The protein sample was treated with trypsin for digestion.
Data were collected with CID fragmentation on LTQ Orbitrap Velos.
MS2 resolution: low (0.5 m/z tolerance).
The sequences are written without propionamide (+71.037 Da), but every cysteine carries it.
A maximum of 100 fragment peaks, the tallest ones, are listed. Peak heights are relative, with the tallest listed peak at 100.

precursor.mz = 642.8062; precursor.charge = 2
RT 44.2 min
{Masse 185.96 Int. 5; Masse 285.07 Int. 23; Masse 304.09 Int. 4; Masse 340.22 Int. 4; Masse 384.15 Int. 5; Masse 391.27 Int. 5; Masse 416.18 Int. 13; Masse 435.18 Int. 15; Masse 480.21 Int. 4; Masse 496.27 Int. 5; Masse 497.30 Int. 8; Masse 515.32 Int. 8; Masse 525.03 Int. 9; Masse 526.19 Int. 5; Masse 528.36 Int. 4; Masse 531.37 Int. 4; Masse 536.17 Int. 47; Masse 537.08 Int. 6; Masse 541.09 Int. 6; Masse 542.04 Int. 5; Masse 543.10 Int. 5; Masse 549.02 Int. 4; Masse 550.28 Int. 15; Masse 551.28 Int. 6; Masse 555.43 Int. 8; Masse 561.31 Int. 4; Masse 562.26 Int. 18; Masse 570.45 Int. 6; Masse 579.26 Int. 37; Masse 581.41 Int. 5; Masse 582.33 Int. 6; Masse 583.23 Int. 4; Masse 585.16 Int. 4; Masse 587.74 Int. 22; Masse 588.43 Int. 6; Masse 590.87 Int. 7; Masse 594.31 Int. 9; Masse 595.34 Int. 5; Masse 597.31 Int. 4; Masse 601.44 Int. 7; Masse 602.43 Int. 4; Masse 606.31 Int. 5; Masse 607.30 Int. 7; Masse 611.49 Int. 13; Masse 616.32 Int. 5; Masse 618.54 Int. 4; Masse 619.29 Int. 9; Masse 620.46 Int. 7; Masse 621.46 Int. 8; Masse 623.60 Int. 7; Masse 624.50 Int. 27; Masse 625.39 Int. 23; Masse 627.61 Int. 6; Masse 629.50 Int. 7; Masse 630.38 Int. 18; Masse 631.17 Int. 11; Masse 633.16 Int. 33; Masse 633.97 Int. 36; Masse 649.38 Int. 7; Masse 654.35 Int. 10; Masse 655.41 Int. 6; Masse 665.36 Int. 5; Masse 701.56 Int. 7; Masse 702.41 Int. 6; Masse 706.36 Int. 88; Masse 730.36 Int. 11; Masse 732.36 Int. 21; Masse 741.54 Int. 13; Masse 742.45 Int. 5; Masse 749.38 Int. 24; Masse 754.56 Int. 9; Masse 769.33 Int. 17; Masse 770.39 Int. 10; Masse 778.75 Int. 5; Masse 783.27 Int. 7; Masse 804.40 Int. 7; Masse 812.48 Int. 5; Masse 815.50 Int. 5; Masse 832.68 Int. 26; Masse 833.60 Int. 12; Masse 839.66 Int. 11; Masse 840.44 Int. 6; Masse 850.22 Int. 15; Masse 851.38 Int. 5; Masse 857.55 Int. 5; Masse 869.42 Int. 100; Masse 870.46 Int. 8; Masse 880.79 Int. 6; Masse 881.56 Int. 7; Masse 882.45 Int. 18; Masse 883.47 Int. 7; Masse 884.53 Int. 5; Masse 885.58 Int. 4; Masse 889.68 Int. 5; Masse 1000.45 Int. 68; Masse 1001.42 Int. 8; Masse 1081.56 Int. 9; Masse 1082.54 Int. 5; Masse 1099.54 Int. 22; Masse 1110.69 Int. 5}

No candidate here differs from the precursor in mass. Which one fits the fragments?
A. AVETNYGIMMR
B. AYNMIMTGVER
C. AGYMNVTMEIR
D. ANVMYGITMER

D: ANVMYGITMER. b and y ions matched: 7 for A, 7 for B, 6 for C and 17 for D.

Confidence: very high
What each peak is:
- 304.09: y2
- 435.18: y3
- 536.17: y4
- 649.38: y5
- 706.36: y6
- 869.42: y7
- 1000.45: y8
- 1099.54: y9
- 550.28: y9^2
- 285.07: b3
- 416.18: b4
- 579.26: b5
- 749.38: b7
- 1081.56: y9-H2O
- 561.31: b5-H2O
- 562.26: b5-NH3
- 619.29: b6-NH3
- 732.36: b7-NH3
- 633.97: precursor-H2O^2
- 537.08: y4 isotope
- 870.46: y7 isotope
- 1001.42: y8 isotope